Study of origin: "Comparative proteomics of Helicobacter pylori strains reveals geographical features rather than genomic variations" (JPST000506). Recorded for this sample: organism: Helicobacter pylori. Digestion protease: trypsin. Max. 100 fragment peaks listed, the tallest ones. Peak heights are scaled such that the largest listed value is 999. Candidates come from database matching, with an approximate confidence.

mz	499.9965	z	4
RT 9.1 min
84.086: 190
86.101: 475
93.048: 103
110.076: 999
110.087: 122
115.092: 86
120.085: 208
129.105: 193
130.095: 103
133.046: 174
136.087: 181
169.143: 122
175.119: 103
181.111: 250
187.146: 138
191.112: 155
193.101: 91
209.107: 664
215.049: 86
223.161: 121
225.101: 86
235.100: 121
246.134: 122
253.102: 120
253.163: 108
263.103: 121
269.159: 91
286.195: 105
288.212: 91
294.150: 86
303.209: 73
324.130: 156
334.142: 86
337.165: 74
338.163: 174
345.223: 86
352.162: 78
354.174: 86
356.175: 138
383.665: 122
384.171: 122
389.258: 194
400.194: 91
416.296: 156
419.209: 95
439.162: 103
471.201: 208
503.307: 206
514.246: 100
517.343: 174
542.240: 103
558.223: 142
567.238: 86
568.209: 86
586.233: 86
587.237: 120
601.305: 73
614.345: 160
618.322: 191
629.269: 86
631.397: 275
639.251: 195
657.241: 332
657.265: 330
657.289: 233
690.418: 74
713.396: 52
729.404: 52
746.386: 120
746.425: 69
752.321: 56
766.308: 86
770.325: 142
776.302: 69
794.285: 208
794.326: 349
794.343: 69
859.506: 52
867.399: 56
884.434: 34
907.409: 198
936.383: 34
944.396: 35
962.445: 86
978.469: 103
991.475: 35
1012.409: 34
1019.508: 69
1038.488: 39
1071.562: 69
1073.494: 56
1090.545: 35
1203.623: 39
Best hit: HAFDADHIAC[Carbamidomethyl]IDNTIRK, 99%
Calculated mass: 1995.9585 Da | Precursor error: -0.8 ppm | Intensity explained: 46% | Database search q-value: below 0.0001 | Protein: High-affinity nickel-transport protein NixA (nixA, Q48262) | Residues: 44-60 | Taxon: Helicobacter pylori | Neutral mass: 1995.957 Da
Marked peaks:
110.076: a1
209.107: b2
794.326: b7
657.265: b6
631.397: y5
181.111: a2
471.201: b4
907.409: b8
639.251: b6-H2O
129.105: y1-H2O
517.343: y4
133.046: C(cam) immonium
338.163: b3-H2O
614.345: y5-NH3
324.130: int ADH
416.296: y3
356.175: b3
286.195: y2-NH3
542.240: b5
439.162: int DADH
978.469: b9
514.246: a5
629.269: a6
334.142: int AFD
303.209: y2
746.425: y6
776.302: b7-H2O
1019.508: y8
859.506: y7
729.404: y6-NH3
1203.623: y10
1090.545: y9